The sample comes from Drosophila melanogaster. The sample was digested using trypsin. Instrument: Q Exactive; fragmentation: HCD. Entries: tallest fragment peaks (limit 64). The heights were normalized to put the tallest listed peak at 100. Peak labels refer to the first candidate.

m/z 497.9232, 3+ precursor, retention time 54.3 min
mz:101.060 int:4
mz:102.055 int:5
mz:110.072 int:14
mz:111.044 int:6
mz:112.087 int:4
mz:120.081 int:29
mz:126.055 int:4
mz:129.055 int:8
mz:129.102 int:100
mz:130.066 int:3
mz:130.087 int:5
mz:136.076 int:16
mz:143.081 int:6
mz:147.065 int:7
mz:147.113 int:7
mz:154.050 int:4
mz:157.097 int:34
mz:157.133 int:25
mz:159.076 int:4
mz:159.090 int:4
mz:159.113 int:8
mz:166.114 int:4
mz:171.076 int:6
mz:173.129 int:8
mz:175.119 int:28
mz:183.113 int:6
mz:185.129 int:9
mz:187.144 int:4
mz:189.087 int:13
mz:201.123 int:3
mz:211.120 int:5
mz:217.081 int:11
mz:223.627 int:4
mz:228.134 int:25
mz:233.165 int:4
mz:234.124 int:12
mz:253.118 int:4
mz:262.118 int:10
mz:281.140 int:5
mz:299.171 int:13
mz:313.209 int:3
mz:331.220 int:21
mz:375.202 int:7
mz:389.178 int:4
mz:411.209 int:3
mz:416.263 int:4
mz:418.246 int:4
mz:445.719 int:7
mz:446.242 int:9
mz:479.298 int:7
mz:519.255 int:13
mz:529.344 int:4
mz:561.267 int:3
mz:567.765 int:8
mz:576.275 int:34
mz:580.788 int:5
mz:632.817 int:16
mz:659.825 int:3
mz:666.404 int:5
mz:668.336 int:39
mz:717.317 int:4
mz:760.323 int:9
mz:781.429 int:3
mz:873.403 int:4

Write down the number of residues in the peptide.
The peptide has 13 residues.

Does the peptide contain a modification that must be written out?
No reportable modification.

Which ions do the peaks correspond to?
ion	m/z
y1 +R	175.119
y2 +R	331.220
y2++	166.114
y3 +D	446.242
y3++	223.627
y4++ +D	281.140
y6++ +TD	389.178
y7++ +I	445.719
y8++ +F	519.255
y9++ +N	576.275
y10++ +I	632.817
y11++ +A	668.336
b2 +GV	157.097
b3 +A	228.134
y2-H2O	313.209
y6-NH3	760.323
y7-NH3	873.403
y9-NH3++	567.765
y11-NH3++	659.825
a2	129.102
AI-CO internal	157.133
AI internal	185.129
TD-CO internal	189.087
TD internal	217.081
NF-CO internal	234.124
NF internal	262.118
AIN internal	299.171
INF internal	375.202
imm(R-NH3)	112.087
imm(F)	120.081

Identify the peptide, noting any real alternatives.
GVAINFITDDDRR, 99%

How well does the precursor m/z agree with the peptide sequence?
The theoretical value, m/z 497.9232, yields a relative error of 0.0 ppm.

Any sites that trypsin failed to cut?
1 (after R12).

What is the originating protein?
Eukaryotic initiation factor 4A (eIF4A, Q02748), residues 367 to 379 (not unique: other genes encoding it, 1).

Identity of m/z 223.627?
The m/z 223.627 peak is y3++, meaning the last 3 residues (DRR), charge 2+.